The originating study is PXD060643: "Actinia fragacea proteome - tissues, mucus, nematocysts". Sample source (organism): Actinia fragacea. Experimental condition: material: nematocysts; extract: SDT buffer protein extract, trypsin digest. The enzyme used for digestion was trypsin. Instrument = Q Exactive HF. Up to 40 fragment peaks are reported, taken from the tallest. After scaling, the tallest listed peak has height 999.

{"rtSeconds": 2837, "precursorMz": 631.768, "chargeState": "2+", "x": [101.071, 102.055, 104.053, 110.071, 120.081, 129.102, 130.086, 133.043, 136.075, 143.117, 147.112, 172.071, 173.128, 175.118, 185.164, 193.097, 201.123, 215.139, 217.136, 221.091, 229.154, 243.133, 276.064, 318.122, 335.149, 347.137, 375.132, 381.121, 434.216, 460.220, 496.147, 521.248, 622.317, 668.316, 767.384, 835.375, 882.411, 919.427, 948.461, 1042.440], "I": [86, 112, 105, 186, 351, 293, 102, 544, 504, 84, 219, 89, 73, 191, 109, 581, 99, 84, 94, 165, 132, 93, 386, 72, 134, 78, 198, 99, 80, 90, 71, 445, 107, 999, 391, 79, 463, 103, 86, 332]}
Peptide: GYC(cam)DVFSVC(cam)R (prob. 99%)
Mods: carbamidomethylation on C3 and carbamidomethylation on C9; Calculated mass: 1261.5220 Da; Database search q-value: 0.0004; Precursor neutral mass: 1261.521 Da; Cleavage: one end was not made by the enzyme
Peak annotations: 668.316: y5, 193.097: a2, 133.043: imm(C(cam)), 136.075: imm(Y), 882.411: y7, 521.248: y4, 767.384: y6, 276.064: int(C(cam)D), 120.081: imm(F), 1042.440: y8, 375.132: int(C(cam)DV), 175.118: y1, 221.091: b2, 335.149: y2, 381.121: b3, 434.216: y3, 347.137: int(SVC(cam)), 318.122: y2-17, 496.147: b4